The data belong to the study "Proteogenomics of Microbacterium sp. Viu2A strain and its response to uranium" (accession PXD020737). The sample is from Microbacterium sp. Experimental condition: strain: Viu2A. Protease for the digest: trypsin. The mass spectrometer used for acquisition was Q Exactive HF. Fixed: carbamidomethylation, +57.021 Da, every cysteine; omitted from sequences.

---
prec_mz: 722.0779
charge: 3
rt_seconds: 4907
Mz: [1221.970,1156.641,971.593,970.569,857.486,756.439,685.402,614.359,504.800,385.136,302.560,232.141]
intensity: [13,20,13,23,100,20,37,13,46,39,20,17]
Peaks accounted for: {"232.141": "y2", "504.800": "b9++", "1156.641": "y12"}
Peptide matches:
#1 SRIGRLPIDVPAGVTVSVDGR 60%